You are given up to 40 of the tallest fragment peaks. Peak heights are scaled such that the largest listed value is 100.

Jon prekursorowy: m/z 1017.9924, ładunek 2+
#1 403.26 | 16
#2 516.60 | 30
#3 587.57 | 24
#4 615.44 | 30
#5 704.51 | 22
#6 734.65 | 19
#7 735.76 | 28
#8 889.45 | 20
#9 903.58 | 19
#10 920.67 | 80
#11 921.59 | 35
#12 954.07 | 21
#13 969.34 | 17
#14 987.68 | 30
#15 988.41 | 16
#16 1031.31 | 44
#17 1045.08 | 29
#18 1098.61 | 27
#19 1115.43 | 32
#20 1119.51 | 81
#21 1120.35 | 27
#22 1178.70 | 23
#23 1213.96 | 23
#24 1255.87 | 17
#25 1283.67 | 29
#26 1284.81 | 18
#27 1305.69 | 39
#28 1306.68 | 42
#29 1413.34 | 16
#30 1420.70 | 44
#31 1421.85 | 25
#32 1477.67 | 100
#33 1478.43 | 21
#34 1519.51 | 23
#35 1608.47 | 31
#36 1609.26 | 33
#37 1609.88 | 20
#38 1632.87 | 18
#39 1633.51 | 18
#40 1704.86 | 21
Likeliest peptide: AGGQIMGDWAQGEFALAGQK
Est. probability: 0.99
Modifications: none; Precursor mass error: +3.6 ppm; Explained intensity: 69%; Bonds covered: 12 of 19; Measured neutral mass: 2033.970 Da; Stretches of unproven order: A1-G2, G3-I5, G12-E13, A17-K20
Interpreted peaks:
#1 403.26 | 16 = y4
#2 516.60 | 30 = y5
#3 587.57 | 24 = y6
#4 615.44 | 30 = b7
#5 704.51 | 22 = ?
#6 734.65 | 19 = y7
#7 735.76 | 28 = ?
#8 889.45 | 20 = ?
#9 903.58 | 19 = y9-NH3
#10 920.67 | 80 = y9
#11 921.59 | 35 = y9 isotope
#12 954.07 | 21 = y18 2+
#13 969.34 | 17 = b10-H2O
#14 987.68 | 30 = b10
#15 988.41 | 16 = ?
#16 1031.31 | 44 = ?
#17 1045.08 | 29 = ?
#18 1098.61 | 27 = b11-NH3
#19 1115.43 | 32 = b11
#20 1119.51 | 81 = y11
#21 1120.35 | 27 = y11 isotope
#22 1178.70 | 23 = ?
#23 1213.96 | 23 = ?
#24 1255.87 | 17 = ?
#25 1283.67 | 29 = b13-H2O
#26 1284.81 | 18 = b13-H2O isotope
#27 1305.69 | 39 = y12
#28 1306.68 | 42 = ?
#29 1413.34 | 16 = ?
#30 1420.70 | 44 = y13
#31 1421.85 | 25 = y13 isotope
#32 1477.67 | 100 = y14
#33 1478.43 | 21 = ?
#34 1519.51 | 23 = b15
#35 1608.47 | 31 = y15
#36 1609.26 | 33 = ?
#37 1609.88 | 20 = ?
#38 1632.87 | 18 = b16
#39 1633.51 | 18 = ?
#40 1704.86 | 21 = y16-NH3

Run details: Experimental condition: material: root nodule bacteroids. Enzymatic digestion was performed using trypsin. Fragment spectra were generated by CID and measured on LTQ Orbitrap. Fragment masses are of low resolution, good to about 0.5 m/z.